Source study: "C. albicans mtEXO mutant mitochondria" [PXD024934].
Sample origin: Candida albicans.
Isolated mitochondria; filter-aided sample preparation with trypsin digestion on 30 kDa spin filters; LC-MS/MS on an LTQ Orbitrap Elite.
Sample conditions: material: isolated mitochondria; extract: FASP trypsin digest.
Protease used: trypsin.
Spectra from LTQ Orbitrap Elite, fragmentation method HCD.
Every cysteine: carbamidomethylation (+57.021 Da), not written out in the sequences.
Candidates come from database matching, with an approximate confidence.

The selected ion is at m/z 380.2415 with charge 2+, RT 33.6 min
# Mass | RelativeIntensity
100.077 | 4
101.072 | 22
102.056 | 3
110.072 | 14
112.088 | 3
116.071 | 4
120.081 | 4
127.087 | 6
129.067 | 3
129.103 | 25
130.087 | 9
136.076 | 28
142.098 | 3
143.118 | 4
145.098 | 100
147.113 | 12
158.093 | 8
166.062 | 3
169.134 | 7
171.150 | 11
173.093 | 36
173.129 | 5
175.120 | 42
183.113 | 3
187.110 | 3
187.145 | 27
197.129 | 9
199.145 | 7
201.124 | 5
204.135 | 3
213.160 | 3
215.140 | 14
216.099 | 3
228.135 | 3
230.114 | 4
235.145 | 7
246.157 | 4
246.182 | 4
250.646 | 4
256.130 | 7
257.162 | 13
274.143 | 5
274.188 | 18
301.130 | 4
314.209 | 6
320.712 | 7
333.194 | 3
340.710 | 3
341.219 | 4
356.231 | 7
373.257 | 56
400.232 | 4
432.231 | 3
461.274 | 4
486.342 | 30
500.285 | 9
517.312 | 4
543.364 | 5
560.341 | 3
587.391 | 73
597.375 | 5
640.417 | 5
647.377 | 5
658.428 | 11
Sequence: TATIVVR [0.99]
PTMs: none
Calculated mass: 758.4650 Da
Precursor error: +4.5 ppm
Intensity explained: 66%
Protein match: T-complex protein 1 subunit theta (CCT8, P47828)
Position in protein: 369-375
Precursor neutral mass: 758.468 Da
Interpreted peaks:
m/z 175.120: y1 +R
m/z 274.188: y2 +V
m/z 373.257: y3 +V
m/z 486.342: y4 +I
m/z 587.391: y5 +T
m/z 658.428: y6 +A
m/z 173.093: b2 +TA
m/z 274.143: b3 +T
m/z 158.093: y1-NH3
m/z 257.162: y2-NH3
m/z 356.231: y3-NH3
m/z 640.417: y6-H2O
m/z 320.712: y6-H2O^2
m/z 256.130: b3-H2O
m/z 145.098: a2
m/z 171.150: internal VV-CO
m/z 187.145: internal TI-CO
m/z 197.129: internal TI-H2O
m/z 199.145: internal VV
m/z 213.160: internal IV
m/z 215.140: internal TI
m/z 314.209: internal TIV
m/z 112.088: R-NH3 immonium